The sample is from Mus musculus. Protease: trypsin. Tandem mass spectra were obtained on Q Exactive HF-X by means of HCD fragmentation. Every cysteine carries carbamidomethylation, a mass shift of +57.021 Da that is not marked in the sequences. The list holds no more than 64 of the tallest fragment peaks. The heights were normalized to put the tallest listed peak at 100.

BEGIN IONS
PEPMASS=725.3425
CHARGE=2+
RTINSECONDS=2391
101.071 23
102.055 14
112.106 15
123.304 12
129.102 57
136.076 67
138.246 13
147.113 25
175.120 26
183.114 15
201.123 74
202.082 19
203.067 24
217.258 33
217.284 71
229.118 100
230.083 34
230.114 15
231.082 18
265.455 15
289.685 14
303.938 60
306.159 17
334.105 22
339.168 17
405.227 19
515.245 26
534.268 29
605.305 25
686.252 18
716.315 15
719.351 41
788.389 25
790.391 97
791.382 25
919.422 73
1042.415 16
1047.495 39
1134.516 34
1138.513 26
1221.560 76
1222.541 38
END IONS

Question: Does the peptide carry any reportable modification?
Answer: None.

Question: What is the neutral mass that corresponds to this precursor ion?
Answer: Result 1448.670 Da; calc: (m/z − 1.00728) × 2.

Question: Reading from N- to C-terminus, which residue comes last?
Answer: Arginine (R).

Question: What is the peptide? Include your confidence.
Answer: VESSQEANAEVMR [fairly high, 90%]

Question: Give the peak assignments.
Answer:
b_2	229.12
y_7	790.39
y_11	1221.56
a_2	201.12
y_8	919.42
y_6	719.35
y_9	1047.50
y_10	1134.52
y_4	534.27
y_9-H2O^2	515.25
y_1	175.12
y_5	605.31
imm(Q)	101.07
y_3	405.23
y_2	306.16
imm(E)	102.06